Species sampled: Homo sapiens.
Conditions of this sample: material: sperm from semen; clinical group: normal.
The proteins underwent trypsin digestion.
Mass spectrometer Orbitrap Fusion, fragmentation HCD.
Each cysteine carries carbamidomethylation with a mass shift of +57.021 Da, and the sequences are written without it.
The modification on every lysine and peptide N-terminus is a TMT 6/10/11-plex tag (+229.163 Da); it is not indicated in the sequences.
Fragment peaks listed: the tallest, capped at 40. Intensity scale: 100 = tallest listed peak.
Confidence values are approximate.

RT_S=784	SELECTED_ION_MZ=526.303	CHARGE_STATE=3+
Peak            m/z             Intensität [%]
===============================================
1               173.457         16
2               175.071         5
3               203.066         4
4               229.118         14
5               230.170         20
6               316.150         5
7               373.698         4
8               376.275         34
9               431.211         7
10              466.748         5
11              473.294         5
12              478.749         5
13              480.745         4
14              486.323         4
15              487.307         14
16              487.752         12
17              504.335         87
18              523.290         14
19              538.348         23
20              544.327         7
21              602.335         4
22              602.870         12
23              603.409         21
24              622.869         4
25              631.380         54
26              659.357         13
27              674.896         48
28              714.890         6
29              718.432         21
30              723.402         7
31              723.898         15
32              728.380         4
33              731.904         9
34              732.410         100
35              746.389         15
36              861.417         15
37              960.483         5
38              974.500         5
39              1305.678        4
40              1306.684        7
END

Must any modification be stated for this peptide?
Yes, as follows: deamidation on N6.

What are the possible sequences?
CAERLN[Deamidated]NLK 0.95

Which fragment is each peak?
- 230.170: cleaved tag
- 373.698: b4(2+)
- 376.275: y1
- 478.749: b6-18(2+)
- 487.752: b6(2+)
- 603.409: y3
- 718.432: y4
- 728.380: b4-18
- 746.389: b4
- 974.500: b6

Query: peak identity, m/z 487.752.
mz=487.752; ion=b6(2+); description=the first 6 residues (CAERLN), charge 2+